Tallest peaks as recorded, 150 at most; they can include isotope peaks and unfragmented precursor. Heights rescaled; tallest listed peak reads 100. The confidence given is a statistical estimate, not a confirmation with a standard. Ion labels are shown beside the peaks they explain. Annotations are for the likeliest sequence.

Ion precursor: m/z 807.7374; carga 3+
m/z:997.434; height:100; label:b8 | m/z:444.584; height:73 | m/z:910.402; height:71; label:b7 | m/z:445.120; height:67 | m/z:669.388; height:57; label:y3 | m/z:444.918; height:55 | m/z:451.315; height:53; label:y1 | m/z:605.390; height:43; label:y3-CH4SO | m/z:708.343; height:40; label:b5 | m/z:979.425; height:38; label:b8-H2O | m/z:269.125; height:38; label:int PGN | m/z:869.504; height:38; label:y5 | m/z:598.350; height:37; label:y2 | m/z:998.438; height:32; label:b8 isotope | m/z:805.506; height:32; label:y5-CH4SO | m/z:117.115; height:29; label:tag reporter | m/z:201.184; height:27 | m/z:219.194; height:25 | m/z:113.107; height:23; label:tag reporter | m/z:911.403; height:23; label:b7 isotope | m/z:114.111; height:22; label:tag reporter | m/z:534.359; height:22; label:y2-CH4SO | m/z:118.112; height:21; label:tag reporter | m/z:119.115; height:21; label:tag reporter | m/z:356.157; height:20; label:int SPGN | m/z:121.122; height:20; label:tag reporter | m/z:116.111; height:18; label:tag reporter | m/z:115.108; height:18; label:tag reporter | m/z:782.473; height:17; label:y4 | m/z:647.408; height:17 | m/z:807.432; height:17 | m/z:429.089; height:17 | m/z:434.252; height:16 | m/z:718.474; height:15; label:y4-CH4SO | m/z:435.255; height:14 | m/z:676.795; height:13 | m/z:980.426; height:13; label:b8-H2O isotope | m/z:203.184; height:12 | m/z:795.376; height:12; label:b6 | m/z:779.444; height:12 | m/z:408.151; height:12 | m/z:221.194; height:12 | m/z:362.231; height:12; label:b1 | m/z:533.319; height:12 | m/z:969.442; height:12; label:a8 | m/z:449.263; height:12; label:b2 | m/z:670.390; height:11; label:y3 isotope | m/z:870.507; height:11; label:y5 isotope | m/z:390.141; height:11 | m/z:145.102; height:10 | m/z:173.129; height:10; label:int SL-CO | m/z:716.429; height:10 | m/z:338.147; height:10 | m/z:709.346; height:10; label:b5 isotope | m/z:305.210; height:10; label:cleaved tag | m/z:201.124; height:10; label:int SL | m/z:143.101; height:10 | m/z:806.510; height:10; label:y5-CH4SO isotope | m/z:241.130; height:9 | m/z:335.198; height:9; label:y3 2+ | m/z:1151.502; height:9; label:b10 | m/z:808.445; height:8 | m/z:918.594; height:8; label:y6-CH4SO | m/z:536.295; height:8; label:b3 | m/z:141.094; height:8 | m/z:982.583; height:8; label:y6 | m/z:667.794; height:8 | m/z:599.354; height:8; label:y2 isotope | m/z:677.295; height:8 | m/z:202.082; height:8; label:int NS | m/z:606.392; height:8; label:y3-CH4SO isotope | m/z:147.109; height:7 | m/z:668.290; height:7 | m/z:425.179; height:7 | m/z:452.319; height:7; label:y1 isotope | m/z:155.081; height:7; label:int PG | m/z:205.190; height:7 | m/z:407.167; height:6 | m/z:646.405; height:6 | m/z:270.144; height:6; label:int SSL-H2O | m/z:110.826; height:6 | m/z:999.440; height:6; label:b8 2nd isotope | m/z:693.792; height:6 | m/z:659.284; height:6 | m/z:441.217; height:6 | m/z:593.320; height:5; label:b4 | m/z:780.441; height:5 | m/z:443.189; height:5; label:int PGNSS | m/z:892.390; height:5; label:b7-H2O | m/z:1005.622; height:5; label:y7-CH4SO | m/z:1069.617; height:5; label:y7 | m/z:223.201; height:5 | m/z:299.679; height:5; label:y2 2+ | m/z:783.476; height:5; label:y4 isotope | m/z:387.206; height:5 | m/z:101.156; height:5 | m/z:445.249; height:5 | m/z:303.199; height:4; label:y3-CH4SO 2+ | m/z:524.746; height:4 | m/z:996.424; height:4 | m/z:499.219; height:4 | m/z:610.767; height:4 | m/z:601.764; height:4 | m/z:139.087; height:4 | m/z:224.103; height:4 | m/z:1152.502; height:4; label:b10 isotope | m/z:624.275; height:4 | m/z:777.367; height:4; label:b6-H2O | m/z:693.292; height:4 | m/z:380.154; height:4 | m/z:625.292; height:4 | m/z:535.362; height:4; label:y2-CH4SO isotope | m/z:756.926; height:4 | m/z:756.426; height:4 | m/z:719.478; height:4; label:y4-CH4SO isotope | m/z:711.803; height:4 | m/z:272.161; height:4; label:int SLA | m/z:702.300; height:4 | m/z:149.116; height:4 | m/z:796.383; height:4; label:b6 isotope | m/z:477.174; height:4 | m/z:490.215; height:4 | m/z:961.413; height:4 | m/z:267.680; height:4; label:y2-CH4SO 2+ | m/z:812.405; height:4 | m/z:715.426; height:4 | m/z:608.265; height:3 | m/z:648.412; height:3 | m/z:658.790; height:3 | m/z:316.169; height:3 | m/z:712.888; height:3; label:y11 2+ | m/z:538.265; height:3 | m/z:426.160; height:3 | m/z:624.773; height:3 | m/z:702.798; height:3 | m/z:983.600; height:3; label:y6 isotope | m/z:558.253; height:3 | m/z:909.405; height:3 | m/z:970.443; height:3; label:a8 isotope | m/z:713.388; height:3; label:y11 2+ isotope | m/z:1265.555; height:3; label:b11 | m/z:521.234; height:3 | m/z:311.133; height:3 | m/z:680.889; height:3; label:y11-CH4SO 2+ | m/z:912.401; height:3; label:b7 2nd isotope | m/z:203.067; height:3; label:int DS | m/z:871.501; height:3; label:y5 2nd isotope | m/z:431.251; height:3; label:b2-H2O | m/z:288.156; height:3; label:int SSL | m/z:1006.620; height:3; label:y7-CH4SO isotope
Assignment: [+304.2054]-GSSGDSDSPGNSSLSLAM[+15.9949]K[+304.2054]
Conf.: firm
Other candidates: none in contention
Elemental formula: C84[13C]14H165N27[15N]2O39S
Bond coverage: 17 of 18
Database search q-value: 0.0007
Source protein: SH3 and PX domains 2A (Sh3pxd2a, A0ABK0LP68)
Position in protein: 636-654
Order not fixed by the main ion series: P9-G10

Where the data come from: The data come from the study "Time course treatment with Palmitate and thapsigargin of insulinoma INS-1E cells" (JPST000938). Sample: Rattus rattus. Recorded for this sample: material: INS-1E insulinoma cells; strain: INS-1E. Enzyme used for proteolysis: trypsin. Precursors were fragmented using HCD; instrument: LTQ Orbitrap Velos.